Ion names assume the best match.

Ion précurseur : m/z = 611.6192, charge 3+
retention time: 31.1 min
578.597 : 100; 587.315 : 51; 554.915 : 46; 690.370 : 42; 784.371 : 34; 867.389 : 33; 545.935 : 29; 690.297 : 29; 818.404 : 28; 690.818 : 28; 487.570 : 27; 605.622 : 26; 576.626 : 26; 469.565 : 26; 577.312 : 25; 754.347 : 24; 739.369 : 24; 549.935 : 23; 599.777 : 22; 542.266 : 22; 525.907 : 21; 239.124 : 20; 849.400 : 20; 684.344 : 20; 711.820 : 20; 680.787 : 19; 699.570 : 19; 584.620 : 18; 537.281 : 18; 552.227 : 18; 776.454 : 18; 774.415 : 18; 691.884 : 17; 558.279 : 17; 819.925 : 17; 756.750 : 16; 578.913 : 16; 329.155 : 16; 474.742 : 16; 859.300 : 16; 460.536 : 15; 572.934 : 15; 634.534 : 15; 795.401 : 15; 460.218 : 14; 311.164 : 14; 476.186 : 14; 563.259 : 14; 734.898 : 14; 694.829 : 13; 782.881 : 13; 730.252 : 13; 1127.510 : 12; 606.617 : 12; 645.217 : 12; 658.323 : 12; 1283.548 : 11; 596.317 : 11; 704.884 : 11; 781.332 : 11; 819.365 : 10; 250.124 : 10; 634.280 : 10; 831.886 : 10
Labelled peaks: 730.252 y5, 859.300 y6, 690.297 y11^2+, 754.347 y12^2+, 867.389 y14^2+, 578.597 y14^3+, 605.622 precursor-H2O^3+
Possible peptides: {"VPEKPPTPKESPHFY[+79.9663]": 0.50, "VPEKPPTPKES[+79.9663]PHFY": 0.40}
The peaks do not settle the modification site.
Protein match: Junctophilin-1 (JPH1, Q9HDC5) | Position in protein: 442-456 | Organism: Homo sapiens

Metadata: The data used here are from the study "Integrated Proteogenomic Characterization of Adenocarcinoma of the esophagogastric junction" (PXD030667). Species: Homo sapiens. Enzymatic digestion was performed using trypsin. The instrument was autoflex.